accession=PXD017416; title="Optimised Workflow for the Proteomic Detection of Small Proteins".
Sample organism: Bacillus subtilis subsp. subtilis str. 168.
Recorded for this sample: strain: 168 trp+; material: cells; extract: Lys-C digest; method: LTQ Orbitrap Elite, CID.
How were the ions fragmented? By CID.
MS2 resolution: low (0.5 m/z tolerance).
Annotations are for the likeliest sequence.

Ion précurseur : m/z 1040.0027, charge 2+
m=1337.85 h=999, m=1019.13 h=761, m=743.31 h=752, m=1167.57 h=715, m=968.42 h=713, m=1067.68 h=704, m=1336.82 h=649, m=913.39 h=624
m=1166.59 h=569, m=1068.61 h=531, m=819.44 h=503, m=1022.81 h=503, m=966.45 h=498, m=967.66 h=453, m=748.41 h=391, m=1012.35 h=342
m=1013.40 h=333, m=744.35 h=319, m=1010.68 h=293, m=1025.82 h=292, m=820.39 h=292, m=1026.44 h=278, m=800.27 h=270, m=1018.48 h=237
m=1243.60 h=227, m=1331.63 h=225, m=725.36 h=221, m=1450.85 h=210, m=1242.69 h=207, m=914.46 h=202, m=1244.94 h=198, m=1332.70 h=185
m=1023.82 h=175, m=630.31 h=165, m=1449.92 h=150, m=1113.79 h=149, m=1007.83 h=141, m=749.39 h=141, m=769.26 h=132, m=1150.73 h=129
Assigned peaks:
- b6, 630.31
- b7-H2O or y14 2+, 725.36
- b7, 743.31
- b7 M+1, 744.35
- y7, 748.41
- y7 M+1, 749.39
- b8, 800.27
- y8, 819.44
- y8 M+1, 820.39
- b9, 913.39
- b9 M+1, 914.46
- y9, 966.45
- y19 2+, 968.42
- b10, 1012.35
- y10, 1067.68
- y10 M+1, 1068.61
- b11, 1113.79
- y11, 1166.59
- b12-H2O, 1242.69
- b12-NH3, 1243.60
- b13, 1331.63
- b13 M+1, 1332.70
- y13, 1336.82
- y14, 1449.92
Candidate sequences:
* [+43.0058]-TQDGGQIGIVTFANSDGLDK - toss-up, 40%
Neutral mass: 2077.991 Da